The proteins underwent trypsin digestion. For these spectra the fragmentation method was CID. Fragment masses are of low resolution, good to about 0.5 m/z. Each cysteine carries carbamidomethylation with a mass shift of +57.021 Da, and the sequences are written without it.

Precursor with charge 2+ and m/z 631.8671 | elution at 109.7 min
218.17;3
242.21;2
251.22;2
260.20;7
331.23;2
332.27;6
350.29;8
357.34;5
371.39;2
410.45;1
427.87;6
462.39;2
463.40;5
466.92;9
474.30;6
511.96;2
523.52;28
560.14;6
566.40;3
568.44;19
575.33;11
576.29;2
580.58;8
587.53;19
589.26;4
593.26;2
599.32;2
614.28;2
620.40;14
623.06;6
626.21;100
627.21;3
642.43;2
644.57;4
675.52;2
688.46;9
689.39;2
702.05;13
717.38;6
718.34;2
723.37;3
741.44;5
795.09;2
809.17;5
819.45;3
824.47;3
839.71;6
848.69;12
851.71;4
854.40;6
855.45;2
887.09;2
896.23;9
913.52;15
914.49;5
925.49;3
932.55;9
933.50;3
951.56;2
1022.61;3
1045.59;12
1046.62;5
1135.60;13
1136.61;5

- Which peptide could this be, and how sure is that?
  1. HLVPGAPFLLQA (confidence 99%)

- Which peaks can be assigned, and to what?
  [(218.17, "y2"), (251.22, "b2"), (331.23, "y3"), (332.27, "b3-18"), (350.29, "b3"), (466.92, "b9^2+"), (523.52, "b10^2+"), (575.33, "b6"), (576.29, "b6 isotope"), (587.53, "b11^2+"), (623.06, "parent-18^2+"), (688.46, "y6"), (689.39, "y6 isotope"), (741.44, "y7-18"), (819.45, "b8"), (913.52, "y9"), (932.55, "b9"), (933.50, "b9 isotope"), (1045.59, "b10"), (1046.62, "b10 isotope")]

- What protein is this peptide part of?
  Complement C4-A (C4A, P0C0L4), residues 377 to 388; the same sequence is also encoded elsewhere (other genes: 1).

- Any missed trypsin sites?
  Zero.

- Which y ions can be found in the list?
  y2, y3, y6 and y9.